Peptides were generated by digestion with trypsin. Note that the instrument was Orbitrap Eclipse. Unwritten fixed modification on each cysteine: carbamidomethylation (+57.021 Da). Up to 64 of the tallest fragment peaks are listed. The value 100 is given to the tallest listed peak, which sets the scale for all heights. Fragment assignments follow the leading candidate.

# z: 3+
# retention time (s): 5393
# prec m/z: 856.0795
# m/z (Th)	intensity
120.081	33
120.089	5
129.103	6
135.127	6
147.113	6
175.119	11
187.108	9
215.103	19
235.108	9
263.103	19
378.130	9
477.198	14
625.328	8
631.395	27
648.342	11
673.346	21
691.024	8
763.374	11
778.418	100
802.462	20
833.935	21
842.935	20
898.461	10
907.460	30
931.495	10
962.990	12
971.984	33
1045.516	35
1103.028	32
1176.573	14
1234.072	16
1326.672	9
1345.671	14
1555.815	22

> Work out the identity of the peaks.
175.12 is y1 +R | 631.40 is y5 | 802.46 is y7 +GN | 931.50 is y8 +E | 1345.67 is y12 | 673.35 is y12^2 | 1555.82 is y14 +PL | 778.42 is y14^2 | 842.94 is y15^2 +E | 907.46 is y16^2 +E | 971.98 is y17^2 +E | 1045.52 is y18^2 +F | 1103.03 is y19^2 +D | 1176.57 is y20^2 +F | 1234.07 is y21^2 +D | 215.10 is b2 +VD | 477.20 is b4 +FD | 833.94 is y15-18^2 | 898.46 is y16-18^2 | 187.11 is a2 | 235.11 is int DF-28 | 263.10 is int DF | 378.13 is int DFD | 625.33 is int PLGNDK | 120.08 is immonium F

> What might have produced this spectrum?
VDFDFEEEPLGNDKEGNPVFLR 0.99

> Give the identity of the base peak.
The annotation at m/z 778.418 is y14^2, which stands for the last 14 residues (PLGNDKEGNPVFLR), charge 2+.